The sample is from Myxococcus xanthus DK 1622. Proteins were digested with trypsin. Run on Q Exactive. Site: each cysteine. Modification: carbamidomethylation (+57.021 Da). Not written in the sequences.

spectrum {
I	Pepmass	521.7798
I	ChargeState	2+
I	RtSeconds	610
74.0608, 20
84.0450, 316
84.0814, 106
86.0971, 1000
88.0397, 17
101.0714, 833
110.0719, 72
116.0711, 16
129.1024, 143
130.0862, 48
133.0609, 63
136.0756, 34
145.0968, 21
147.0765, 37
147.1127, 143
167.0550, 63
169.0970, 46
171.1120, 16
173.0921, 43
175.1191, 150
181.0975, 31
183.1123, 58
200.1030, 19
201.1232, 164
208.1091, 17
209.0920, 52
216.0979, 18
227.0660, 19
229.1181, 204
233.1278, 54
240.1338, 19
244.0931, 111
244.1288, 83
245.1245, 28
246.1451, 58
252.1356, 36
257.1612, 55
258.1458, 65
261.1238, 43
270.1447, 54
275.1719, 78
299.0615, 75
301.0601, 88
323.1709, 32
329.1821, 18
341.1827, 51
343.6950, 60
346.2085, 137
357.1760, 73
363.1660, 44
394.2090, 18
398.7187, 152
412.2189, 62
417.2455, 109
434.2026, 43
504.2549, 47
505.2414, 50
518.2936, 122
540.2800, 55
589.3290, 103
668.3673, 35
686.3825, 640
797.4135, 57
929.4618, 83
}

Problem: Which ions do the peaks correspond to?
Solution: y(1) +K at 147.1127, y(2) +Q at 275.1719, y(3) +A at 346.2085, y(4) +A at 417.2455, y(5) +T at 518.2936, y(6) +A at 589.3290, y(7) +P at 686.3825, y(7)^2 at 343.6950, y(9) +DQ at 929.4618, b(2) +ID at 229.1181, b(3) +Q at 357.1760, y(1)-H2O at 129.1024, y(1)-NH3 at 130.0862, y(2)-H2O at 257.1612, y(2)-NH3 at 258.1458, y(7)-H2O at 668.3673, y(8)-NH3 at 797.4135, y(8)-H2O^2 at 398.7187, a(2) at 201.1232, a(3) at 329.1821, AT-CO internal at 145.0968, PA internal at 169.0970, AT internal at 173.0921, AQ internal at 200.1030, DQ-CO internal at 216.0979, DQ internal at 244.0931, ATA internal at 244.1288, PAT-H2O internal at 252.1356, PAT internal at 270.1447, PATA internal at 341.1827, PATAA internal at 412.2189, PATAAQ internal at 540.2800, Imm-T at 74.0608, Imm-Q-NH3 at 84.0450, Imm-K-NH3 at 84.0814, Imm-L/I at 86.0971, Imm-D at 88.0397, Imm-Q at 101.0714

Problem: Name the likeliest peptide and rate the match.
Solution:
1. IDQPATAAQK (99%)

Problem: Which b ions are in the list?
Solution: b2 and b3.